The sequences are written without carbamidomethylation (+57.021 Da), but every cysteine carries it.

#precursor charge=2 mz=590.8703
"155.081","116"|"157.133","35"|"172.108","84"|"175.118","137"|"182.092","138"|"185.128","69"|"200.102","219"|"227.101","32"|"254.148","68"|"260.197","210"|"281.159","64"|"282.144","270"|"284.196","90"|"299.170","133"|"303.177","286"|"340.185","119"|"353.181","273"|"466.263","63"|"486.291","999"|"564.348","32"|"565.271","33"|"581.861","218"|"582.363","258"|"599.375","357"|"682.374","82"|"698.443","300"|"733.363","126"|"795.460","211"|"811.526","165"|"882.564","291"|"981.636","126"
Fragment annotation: y(2) 260.197 | y(4) 486.291 | y(5) 599.375 | y(6) 698.443 | y(7) 811.526 | y(8) 882.564 | y(9) 981.636 | b(2) 200.102 | b(3) 299.170 | b(6) 582.363 | b(2)-H2O 182.092 | b(3)-H2O 281.159 | b(3)-NH3 282.144 | b(4)-NH3 353.181 | b(5)-NH3 466.263 | b(6)-H2O 564.348 | a(2) 172.108 | precursor-H2O++ 581.861 | int AL-CO 157.133 | int AL 185.128 | int PE 227.101 | int VAL 284.196 | int IPE 340.185
Best candidate: QAVALVIPELK (near certain, 99%)
PTMs: none; Calculated monoisotopic mass: 1179.7227 Da; Bonds covered: 7 of 10; Precursor neutral mass: 1179.726 Da; Cleavage: one end was not made by the enzyme

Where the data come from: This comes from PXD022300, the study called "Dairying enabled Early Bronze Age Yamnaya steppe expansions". Experimental condition: organism: Homo sapiens; material: dental calculus (ancient). Digestion: trypsin. Source instrument: Q Exactive HF.